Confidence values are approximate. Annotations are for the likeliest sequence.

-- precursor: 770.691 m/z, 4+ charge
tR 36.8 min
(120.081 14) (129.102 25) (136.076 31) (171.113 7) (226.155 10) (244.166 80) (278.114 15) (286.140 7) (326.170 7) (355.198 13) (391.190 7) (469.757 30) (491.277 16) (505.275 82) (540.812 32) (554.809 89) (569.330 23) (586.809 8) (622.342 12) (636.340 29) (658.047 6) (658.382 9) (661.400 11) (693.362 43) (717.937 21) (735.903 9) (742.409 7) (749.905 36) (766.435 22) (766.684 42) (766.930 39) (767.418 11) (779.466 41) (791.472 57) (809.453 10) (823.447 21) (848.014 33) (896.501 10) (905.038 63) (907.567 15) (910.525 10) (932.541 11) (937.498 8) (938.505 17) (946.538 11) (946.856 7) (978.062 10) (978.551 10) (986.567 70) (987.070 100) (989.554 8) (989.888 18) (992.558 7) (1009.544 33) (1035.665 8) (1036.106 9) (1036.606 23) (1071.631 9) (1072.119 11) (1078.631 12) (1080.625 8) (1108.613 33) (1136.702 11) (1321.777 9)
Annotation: 987.070: y17++ iso1, 554.809: b11++, 505.275: b10++, 244.166: y2, 986.567: y17++, 905.038: y16++, 791.472: y14++, 693.362: b13++, 766.684: prec-NH3++++ iso1, 779.466: y7, 766.930: prec-NH3++++ iso2, 749.905: b14++, 848.014: y15++, 1108.613: b11, 1009.544: b10, 136.076: imm(Y), 469.757: b9++, 636.340: b12++, 129.102: y1-H2O, 569.330: y5, 766.435: prec-NH3++++, 717.937: y13++, 989.888: y27+++ iso1, 938.505: b9, 907.567: y8, 278.114: internal YN, 120.081: imm(F), 355.198: y3-H2O, 1136.702: y10, 661.400: y12++, 978.551: b27+++, 978.062: y17-NH3++, 226.155: y2-H2O, 1036.106: y18++, 658.382: y17+++ iso1, 1321.777: y12, 1035.665: y9, 989.554: y27+++, 171.113: b2, 286.140: b3, 326.170: internal PVE, 658.047: y17+++
ID: LGDKRPAAEAVYNLFINATKKPLPVEPK
Match confidence: secure
Elemental formula: C142H231N37O39 | Matched intensity: 83% | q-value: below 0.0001 | From protein: Tetratricopeptide TPR_2 repeat protein (Amuc_0544, B2UP12) | Location: 609-636 | Residues whose order the peaks leave open: K4-E9, N17-A18, P22-L23, P24-E26

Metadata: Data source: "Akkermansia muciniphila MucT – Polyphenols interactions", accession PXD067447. Species of origin: Akkermansia muciniphila ATCC BAA-835. Sample details: strain: MucT (ATCC BAA-835); material: cells; medium: basal medium; treatment: vehicle control; time: 21 h. Enzyme: trypsin. The spectra come from Orbitrap Exploris 480, and fragmentation was by HCD.